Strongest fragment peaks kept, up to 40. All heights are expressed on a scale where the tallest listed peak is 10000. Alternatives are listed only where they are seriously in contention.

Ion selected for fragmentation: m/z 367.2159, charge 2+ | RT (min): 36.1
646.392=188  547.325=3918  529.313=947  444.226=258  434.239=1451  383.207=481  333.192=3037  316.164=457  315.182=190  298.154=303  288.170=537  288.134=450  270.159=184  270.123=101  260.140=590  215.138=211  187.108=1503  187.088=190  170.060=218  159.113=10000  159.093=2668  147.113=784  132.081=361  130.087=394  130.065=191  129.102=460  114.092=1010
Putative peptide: SVLTWK, 99%
Mods: none; Formula: C35H56N8O9; Calculated monoisotopic mass: 732.4170 Da; Share of listed intensity explained: 88%; Bonds covered: 5 of 5; Protein match: Oxidative stress-induced growth inhibitor 1 (OSGIN1, Q9UJX0); Residues: 105-110; Species: Homo sapiens; Observed mass: 732.417 Da; Stretches of unproven order: none
Peak labels: 129.10 [y1-H2O], 130.09 [y1-NH3], 147.11 [y1], 159.09 [imm. W], 159.11 [a2], 187.11 [b2], 215.14 [LT internal], 260.14 [TW-CO internal], 270.12 [TW-H2O internal], 288.13 [TW internal], 315.18 [y2-H2O], 316.16 [y2-NH3], 333.19 [y2], 434.24 [y3], 529.31 [y4-H2O], 547.33 [y4], 646.39 [y5]

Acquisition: The sample analysed here came from Homo sapiens. For digestion, trypsin was used. The peptide ions were fragmented by HCD.